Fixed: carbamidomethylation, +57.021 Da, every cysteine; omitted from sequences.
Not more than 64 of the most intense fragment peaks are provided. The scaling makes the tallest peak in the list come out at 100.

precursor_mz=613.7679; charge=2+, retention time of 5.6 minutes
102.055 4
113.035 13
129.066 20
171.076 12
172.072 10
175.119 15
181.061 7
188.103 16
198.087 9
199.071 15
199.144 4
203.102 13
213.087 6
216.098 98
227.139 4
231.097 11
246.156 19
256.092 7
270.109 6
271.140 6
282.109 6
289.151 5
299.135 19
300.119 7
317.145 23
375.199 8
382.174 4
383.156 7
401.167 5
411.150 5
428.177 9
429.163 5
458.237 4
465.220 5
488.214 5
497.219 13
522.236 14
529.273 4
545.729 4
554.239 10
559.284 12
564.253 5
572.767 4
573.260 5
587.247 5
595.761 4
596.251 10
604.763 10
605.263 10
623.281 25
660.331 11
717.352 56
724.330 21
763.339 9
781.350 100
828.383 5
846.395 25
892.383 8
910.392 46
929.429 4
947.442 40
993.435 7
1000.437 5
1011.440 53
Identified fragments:
y7: 781.350
b2: 216.098
y7-CH4SO: 717.352
y9: 1011.440
y8: 910.392
y9-CH4SO: 947.442
y5: 623.281
y8-CH4SO: 846.395
b3: 317.145
y6: 724.330
b3-H2O: 299.135
y2: 246.156
a2: 188.103
b2-NH3: 199.071
y1: 175.119
y4: 522.236
y9-H2O++: 497.219
internal TT: 203.102
y5-CH4SO: 559.284
internal TE: 231.097
y6-CH4SO: 660.331
parent-H2O++ isotope: 605.263
parent-H2O++: 604.763
y10-H2O++: 554.239
y7-H2O: 763.339
b2-H2O: 198.087
b4-H2O: 428.177
y3: 375.199
y8-H2O: 892.383
b3-NH3: 300.119
y9-H2O: 993.435
internal TE-H2O: 213.087
a3: 289.151
b4-NH3: 429.163
immonium E: 102.055
y4-CH4SO: 458.237
y7-H2O++: 382.174
Best candidate: TNTEGTTM(ox)EAR
Assignment confidence: 99%
Elemental formula: C46H79N15O22S
Monoisotopic mass: 1225.5245 Da
Precursor mass error: -2.6 ppm
Bonds covered: 9 of 10
Taxon: Streptomyces albidoflavus
Precursor neutral mass: 1225.521 Da

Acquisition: Protein digestion was performed with trypsin. Acquisition details: instrument Orbitrap Exploris 480, fragmentation HCD.